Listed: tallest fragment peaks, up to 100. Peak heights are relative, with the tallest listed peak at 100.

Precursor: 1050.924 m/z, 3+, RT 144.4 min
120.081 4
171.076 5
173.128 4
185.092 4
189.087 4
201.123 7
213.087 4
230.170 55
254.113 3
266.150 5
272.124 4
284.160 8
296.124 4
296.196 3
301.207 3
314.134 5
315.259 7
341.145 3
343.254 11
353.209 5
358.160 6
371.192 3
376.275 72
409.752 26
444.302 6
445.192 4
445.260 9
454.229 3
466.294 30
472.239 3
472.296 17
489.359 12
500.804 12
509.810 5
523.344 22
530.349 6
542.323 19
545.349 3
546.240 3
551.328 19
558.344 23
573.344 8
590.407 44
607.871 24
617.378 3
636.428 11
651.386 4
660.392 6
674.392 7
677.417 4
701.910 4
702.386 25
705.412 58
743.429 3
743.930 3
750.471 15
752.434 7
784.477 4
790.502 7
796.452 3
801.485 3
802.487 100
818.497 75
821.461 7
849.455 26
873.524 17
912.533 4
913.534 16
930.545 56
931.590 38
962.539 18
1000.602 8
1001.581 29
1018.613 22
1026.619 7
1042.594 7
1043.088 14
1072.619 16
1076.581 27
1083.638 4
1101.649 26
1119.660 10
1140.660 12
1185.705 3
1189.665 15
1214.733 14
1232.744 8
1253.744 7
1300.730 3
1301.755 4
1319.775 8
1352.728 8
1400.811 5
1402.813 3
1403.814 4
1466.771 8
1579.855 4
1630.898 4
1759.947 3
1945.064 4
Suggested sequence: [TMT6plex]-AGSIFILSTLSTTSLEDLAAGAPDTIK[TMT6plex] [almost certain, 99%]
PTMs: a TMT 6/10/11-plex tag on the N-terminus and a TMT 6/10/11-plex tag on K27 | Formula: C135[13C]8H238N30[15N]2O46 | Neutral mass: 3149.750 Da | Order not fixed by the main ion series: G2-S3, L7-S8, T12-E16, P23-D24
Interpreted peaks:
- 120.081: Imm-F
- 171.076: internal ST-H2O
- 173.128: internal SI-CO
- 185.092: internal PD-CO
- 189.087: internal ST
- 201.123: internal SI
- 213.087: internal PD
- 230.170: intact tag
- 296.124: internal PDT-H2O
- 301.207: b1
- 314.134: internal PDT
- 341.145: internal GAPD
- 358.160: internal LED
- 371.192: internal DLAA
- 376.275: y1
- 445.192: internal SLED
- 445.260: b3
- 489.359: y2
- 530.349: a4
- 558.344: b4
- 590.407: y3
- 677.417: a5
- 705.412: b5
- 784.477: y5-H2O
- 790.502: a6
- 802.487: y5
- 818.497: b6
- 873.524: y6
- 912.533: y7-H2O
- 930.545: y7
- 1000.602: b8-H2O
- 1001.581: y8
- 1018.613: b8
- 1072.619: y9
- 1101.649: b9-H2O
- 1119.660: b9
- 1185.705: y10
- 1214.733: b10-H2O
- 1232.744: b10
- 1300.730: y11
- 1301.755: b11-H2O
- 1319.775: b11
- 1402.813: b12-H2O
- 1403.814: b12-H2O isotope

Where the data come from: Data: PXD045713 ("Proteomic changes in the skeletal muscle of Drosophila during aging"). Source organism: Drosophila melanogaster. Conditions of this sample: run type: fraction series; strain: w1118; material: thorax (skeletal muscle), male; mixed conditions: age 1 week and 8 weeks; fraction: 13. The peptides come from proteins digested with trypsin. Instrument and fragmentation method: Orbitrap Fusion, HCD.